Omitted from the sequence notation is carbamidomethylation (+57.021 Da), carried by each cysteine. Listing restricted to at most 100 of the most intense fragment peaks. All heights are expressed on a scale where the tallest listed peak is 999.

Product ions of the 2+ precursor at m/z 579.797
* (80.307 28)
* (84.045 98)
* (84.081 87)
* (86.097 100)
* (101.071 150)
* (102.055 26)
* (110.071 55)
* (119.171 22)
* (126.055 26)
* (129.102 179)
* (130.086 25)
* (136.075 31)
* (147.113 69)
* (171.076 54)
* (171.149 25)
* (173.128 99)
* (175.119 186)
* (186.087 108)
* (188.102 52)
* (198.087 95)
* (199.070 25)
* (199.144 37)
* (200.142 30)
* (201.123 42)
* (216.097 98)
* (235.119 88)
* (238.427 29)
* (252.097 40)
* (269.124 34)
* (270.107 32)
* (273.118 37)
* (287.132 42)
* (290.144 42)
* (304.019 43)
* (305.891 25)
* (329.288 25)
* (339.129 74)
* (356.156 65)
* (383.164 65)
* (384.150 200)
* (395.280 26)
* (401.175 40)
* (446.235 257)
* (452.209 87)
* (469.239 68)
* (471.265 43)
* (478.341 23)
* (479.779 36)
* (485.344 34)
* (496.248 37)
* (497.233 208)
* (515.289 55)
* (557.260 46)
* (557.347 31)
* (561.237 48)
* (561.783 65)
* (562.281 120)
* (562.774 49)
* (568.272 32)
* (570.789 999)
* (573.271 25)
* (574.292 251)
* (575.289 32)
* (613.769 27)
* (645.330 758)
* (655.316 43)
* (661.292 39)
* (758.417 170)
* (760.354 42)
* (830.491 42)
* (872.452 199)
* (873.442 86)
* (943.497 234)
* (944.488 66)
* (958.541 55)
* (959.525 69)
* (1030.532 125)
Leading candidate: QSANIAQGVDR (confidence 0.99)
Molecular formula: C46H79N17O18
Monoisotopic mass: 1157.5789 Da
Matched intensity: 66%
Cleavages seen: 9 of 10
From protein: S-adenosylmethionine synthase (metK, A0A9E4P240)
Position in protein: 103-113
Neutral mass: 1157.579 Da
Order not fixed by the main ion series: G8-V9
Assignments:
- 175.119: y1
- 290.144: y2
- 446.235: y4
- 574.292: y5
- 645.330: y6
- 758.417: y7
- 872.452: y8
- 943.497: y9
- 1030.532: y10
- 216.097: b2
- 287.132: b3
- 401.175: b4
- 273.118: y2-NH3
- 557.260: y5-NH3
- 198.087: b2-H2O
- 199.070: b2-NH3
- 269.124: b3-H2O
- 270.107: b3-NH3
- 383.164: b4-H2O
- 384.150: b4-NH3
- 496.248: b5-H2O
- 497.233: b5-NH3
- 568.272: b6-NH3
- 101.071: a1
- 188.102: a2
- 570.789: p-H2O 2+
- 186.087: AN internal
- 84.045: immonium Q-NH3
- 86.097: immonium L/I

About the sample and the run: Sample details: organism: Loripes orbiculatus with symbionts (Candidatus Thiodiazotropha taylori, Shewanella sp.); material: gill tissue; setting: intertidal seagrass sediment. The proteins were cleaved with trypsin. Spectra were acquired by HCD fragmentation; the instrument was Q Exactive HF.